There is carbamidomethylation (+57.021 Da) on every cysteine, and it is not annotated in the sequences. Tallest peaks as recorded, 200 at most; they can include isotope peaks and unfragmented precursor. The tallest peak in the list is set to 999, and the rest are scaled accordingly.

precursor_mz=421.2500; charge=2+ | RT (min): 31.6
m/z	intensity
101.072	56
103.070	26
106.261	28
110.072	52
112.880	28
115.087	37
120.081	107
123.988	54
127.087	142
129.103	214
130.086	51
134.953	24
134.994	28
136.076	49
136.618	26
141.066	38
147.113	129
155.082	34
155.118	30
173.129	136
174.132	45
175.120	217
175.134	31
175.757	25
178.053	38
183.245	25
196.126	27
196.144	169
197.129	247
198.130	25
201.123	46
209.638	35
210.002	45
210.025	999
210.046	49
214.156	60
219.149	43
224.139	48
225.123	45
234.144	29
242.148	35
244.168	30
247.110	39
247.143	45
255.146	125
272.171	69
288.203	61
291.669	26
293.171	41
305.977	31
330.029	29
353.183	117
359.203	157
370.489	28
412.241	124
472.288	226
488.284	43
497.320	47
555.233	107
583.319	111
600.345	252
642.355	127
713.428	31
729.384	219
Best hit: QLQLSPR
Confidence in the match: 0.99
Next best: n/a
Modifications: none
Mass error: +4.4 ppm
Bonds covered: 6 of 6
Protein match: Protein mono-ADP-ribosyltransferase PARP14 (PARP14, Q460N5)
Measured neutral mass: 840.485 Da
Residues the ladder does not order: none
Peak assignments:
175.120	y1
272.171	y2
359.203	y3
472.288	y4
600.345	y5
713.428	y6
242.148	b2
255.146	y2-NH3
583.319	y5-NH3
291.669	y5-H2O(2+)
224.139	b2-H2O
225.123	b2-NH3
353.183	b3-NH3
101.072	a1
214.156	a2
412.241	precursor-H2O(2+)

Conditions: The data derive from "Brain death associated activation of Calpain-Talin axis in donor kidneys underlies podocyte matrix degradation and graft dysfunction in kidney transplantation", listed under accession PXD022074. Species of origin: Homo sapiens. Sample conditions: run type: fraction series; material: kidney cortex biopsy, pooled; fraction: gel slice 05. The protein sample was treated with trypsin for digestion. Mass spectrometer: Q Exactive HF.